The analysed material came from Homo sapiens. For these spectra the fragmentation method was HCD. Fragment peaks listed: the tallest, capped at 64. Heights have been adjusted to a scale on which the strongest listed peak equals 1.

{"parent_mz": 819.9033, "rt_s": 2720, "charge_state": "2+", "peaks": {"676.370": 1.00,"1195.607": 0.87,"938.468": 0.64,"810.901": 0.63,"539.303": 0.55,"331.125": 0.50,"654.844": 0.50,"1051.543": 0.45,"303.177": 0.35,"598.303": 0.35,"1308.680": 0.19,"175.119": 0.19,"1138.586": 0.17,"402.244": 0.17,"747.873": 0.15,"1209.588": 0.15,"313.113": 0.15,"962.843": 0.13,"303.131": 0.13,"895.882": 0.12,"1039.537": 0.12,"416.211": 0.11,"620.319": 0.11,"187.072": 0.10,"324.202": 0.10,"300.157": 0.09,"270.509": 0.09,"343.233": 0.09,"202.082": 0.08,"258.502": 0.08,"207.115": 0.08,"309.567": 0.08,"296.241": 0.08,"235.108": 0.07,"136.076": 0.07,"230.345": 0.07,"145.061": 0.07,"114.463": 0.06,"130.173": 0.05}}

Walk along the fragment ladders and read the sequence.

Precursor neutral mass is 1637.792 Da (m/z 819.9033, charge state 2+).

y series (read from the C-terminus; start 19.018, water plus a proton):
y1 175.119: +156.101 = R
y2 303.177: +128.058 = Q
y3 402.244: +99.067 = V
y4 539.303: +137.059 = H
y5 676.370: +137.067 = H
y7 938.468: +262.098 = possibly D + F, or M + M
y8 1051.543: +113.075 = L/I
y9 1138.586: +87.043 = S
y10 1195.607: +57.021 = G
y11 1308.680: +113.073 = L/I
From the final y ion to the whole peptide (MH+): 330.12 = residues not identified by this step

b-ion series, N-terminus onward, starting at 1.007 (a proton):
b2 145.061: +144.054 = possibly G + S
b3 202.082: +57.021 = G
b4 331.125: +129.043 = E

Sequence with mass gaps: {144.054}GELGSL{262.098}HHVQR. Any L could be I.

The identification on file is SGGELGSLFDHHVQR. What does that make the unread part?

144.054 Da is SG, whose residues add up to 144.053.
262.098 Da is FD, whose residues add up to 262.095.
Whole peptide: calculated 1637.791 Da, measured 1637.792.

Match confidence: 99%
Labelled peaks:
mz,ion
145.06,b2
175.12,y1
187.07,internal GE
202.08,b3
300.16,internal GEL
303.13,a4
303.18,y2
313.11,b4-H2O
331.13,b4
402.24,y3
539.30,y4
598.30,y10^2
654.84,y11^2
676.37,y5
747.87,y13^2
810.90,precursor-H2O^2
938.47,y7
1051.54,y8
1138.59,y9
1195.61,y10
1308.68,y11